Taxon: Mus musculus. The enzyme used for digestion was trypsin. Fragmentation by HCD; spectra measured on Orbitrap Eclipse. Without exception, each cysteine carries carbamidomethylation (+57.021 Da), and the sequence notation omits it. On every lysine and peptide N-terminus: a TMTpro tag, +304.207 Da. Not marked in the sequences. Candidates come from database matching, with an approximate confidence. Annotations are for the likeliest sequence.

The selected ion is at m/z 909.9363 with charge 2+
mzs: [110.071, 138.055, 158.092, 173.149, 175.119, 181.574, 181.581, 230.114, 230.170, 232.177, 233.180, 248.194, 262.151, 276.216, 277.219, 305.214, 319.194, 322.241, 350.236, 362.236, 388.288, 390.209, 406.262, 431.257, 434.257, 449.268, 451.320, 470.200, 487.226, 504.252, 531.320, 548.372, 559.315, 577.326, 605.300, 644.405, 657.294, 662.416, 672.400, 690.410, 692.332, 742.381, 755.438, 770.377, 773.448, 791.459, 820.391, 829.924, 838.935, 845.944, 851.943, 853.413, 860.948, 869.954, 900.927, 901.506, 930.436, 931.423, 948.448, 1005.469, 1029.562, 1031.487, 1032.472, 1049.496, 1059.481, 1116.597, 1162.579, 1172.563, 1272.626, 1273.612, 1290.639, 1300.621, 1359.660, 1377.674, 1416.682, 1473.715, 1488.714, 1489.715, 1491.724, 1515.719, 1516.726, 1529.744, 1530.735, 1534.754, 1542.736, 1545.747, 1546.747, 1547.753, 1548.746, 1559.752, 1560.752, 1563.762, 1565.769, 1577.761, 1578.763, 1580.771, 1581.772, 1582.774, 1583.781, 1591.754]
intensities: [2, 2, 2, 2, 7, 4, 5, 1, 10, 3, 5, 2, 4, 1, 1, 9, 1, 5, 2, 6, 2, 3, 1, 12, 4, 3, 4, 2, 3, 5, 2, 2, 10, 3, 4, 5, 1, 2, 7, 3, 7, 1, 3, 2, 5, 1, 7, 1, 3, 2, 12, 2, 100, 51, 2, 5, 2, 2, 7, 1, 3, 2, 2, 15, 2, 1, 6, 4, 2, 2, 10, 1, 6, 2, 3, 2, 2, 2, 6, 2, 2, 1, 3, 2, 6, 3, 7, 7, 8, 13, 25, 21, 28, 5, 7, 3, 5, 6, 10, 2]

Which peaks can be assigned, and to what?
y1 +R	175.12
y2 +S	262.15
y3 +Q	390.21
y4 +N	504.25
y5 +T	605.30
y6 +S	692.33
y7 +Q	820.39
y8 +Q	948.45
y9 +T	1049.50
y10 +I	1162.58
y11 +Q	1290.64
b1 +G	362.24
b3 +S(ph)Q	657.29
b4 +I	770.38
y1-NH3	158.09
y4-NH3	487.23
y8-H2O	930.44
y8-NH3	931.42
y9-H2O	1031.49
y9-NH3	1032.47
y11-H2O	1272.63
y11-NH3	1273.61
y12-H3PO4	1359.66
b2-H3PO4	431.26
b3-H3PO4	559.32
b4-H3PO4	672.40
b5-H3PO4	773.45
b5-H2O	853.41
b6-H3PO4	901.51
b7-H3PO4	1029.56
b8-H3PO4	1116.60
a4	742.38
p-H3PO4(2+)	860.95
p-H2O(2+)	900.93
internal-TQ	230.11
whole tag	305.21

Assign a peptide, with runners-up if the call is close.
GS(ph)QITQQSTNQSR, 0.99

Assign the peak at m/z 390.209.
m/z 390.209 = y3; the last 3 residues (QSR), charge 1+.

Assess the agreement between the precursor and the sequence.
The m/z calculates to 909.9370, so the error is -0.7 ppm.

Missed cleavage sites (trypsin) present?
It has none.

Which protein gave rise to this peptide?
Cyclin-dependent kinase 9 (Cdk9, Q99J95), residues 346 to 358.